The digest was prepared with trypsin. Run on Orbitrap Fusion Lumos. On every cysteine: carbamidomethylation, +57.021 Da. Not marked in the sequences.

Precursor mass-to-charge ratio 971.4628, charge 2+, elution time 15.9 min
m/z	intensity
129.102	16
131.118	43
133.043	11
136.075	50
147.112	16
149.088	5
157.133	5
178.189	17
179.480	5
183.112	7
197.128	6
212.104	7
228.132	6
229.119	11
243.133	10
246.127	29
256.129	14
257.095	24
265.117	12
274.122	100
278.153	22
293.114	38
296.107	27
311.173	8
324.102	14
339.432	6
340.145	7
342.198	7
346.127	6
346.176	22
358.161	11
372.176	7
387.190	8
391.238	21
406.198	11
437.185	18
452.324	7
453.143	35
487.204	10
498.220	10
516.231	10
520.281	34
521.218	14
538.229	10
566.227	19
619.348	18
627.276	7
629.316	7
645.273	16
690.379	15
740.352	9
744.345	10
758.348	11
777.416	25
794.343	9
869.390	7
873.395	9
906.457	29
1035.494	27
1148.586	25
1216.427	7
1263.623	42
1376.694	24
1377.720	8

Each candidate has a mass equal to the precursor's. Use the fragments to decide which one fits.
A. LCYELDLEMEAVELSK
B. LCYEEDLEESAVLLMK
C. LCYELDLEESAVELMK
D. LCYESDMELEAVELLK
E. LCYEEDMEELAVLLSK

Result: C, LCYELDLEESAVELMK.

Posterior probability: 99%
Fragment ions:
b2 274.122
imm Y 136.075
y11 1263.623
internal-YE 293.114
internal-CYE 453.143
y4 520.281
a2 246.127
y8 906.457
internal-CY-CO 296.107
y9 1035.494
y7 777.416
y10 1148.586
y12 1376.694
y2 278.153
y3 391.238
b4 566.227
y5 619.348
b3 437.185
y1-H2O 129.102
y1 147.112
y6 690.379
internal-CY 324.102
internal-YE-CO 265.117
imm C(cam) 133.043
internal-YEL 406.198
internal-ELD 358.161
internal-LD 229.119
a4 538.229
internal-EL 243.133
internal-DLEE 487.204
b6 794.343
internal-ESAV 387.190
internal-LEE 372.176
internal-EES 346.127